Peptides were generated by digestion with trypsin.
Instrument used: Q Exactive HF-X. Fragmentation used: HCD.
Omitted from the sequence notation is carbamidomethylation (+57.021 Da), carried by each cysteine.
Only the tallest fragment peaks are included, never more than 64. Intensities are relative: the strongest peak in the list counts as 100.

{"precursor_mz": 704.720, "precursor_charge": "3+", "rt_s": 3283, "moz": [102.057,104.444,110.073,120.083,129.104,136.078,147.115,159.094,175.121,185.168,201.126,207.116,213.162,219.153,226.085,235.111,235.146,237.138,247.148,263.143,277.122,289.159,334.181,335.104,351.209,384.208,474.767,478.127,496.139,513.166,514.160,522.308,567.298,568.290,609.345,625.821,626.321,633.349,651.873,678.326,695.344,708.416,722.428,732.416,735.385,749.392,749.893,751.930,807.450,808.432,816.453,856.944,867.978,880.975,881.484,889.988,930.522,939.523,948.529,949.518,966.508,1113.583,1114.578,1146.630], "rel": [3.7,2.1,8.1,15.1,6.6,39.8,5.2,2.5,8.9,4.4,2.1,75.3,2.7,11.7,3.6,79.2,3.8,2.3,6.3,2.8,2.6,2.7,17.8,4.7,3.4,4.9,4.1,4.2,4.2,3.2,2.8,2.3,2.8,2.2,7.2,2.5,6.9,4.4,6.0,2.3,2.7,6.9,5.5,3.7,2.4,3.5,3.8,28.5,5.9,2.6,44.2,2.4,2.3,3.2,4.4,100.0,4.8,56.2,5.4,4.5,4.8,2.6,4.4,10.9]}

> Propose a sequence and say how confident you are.
* AYVFESLRPTPELSYAIR [0.99]

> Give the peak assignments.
[(102.057, "imm E"), (120.083, "imm F"), (136.078, "imm Y"), (175.121, "y1"), (201.126, "internal SL"), (207.116, "a2"), (219.153, "internal VF-CO"), (235.111, "b2"), (235.146, "internal YV-CO"), (247.148, "internal VF"), (263.143, "internal YV"), (277.122, "internal FE"), (334.181, "b3"), (474.767, "y8++"), (522.308, "y4"), (609.345, "y5"), (651.873, "y11++"), (708.416, "y12++"), (722.428, "y6"), (751.930, "y13++"), (807.450, "y14-H2O++"), (816.453, "y14++"), (880.975, "y15-H2O++"), (889.988, "y15++"), (930.522, "y8-H2O"), (939.523, "y16++"), (948.529, "y8"), (1146.630, "y10")]

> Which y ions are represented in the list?
y1, y4, y5, y6, y8, y10, y11, y12, y13, y14, y15 and y16.